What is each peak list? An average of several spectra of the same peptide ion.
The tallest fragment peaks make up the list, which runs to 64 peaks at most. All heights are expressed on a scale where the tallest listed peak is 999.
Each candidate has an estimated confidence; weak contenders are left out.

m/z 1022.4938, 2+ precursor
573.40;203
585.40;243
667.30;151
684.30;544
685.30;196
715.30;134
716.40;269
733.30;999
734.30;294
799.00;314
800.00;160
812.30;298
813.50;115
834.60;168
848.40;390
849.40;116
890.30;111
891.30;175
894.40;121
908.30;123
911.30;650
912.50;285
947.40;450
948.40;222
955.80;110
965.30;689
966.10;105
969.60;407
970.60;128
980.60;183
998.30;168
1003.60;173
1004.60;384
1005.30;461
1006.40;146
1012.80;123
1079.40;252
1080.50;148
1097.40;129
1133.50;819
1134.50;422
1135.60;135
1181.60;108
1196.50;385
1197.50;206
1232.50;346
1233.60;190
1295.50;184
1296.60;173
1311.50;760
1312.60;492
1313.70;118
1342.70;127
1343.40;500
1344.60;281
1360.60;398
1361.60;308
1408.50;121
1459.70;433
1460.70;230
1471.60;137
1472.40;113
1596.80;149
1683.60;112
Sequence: DNFAHVQVSVVDC[+57.0215]PDLTK - 99%
Mods: carbamidomethylation on C13 | Elemental formula: C88H138N24O30S | Protein: Ester hydrolase C11orf54 homolog (Q5U2Q3) | Organism: Rattus norvegicus
Peak assignments: {"573.40": "y_5", "733.30": "y_6", "848.40": "y_7", "947.40": "y_8", "1133.50": "y_10", "1232.50": "y_11", "1360.60": "y_12", "1459.70": "y_13", "1596.80": "y_14", "799.00": "y_14++", "834.60": "y_15++", "965.30": "y_17++", "684.30": "b_6", "812.30": "b_7", "911.30": "b_8", "998.30": "b_9", "1097.40": "b_10", "1196.50": "b_11", "1311.50": "b_12", "1471.60": "b_13", "1683.60": "b_15", "715.30": "y_6-H2O", "667.30": "b_6-NH3", "894.40": "b_8-NH3", "1079.40": "b_10-H2O", "685.30": "b_6 isotope", "734.30": "y_6 isotope", "849.40": "y_7 isotope", "948.40": "y_8 isotope", "1134.50": "y_10 isotope", "1197.50": "b_11 isotope", "1233.60": "y_11 isotope", "1312.60": "b_12 isotope", "1361.60": "y_12 isotope", "1460.70": "y_13 isotope", "1472.40": "b_13 isotope"}

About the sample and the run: Origin (species): Rattus norvegicus. Spectra were acquired by CID fragmentation. Fragment tolerance: 0.5 m/z.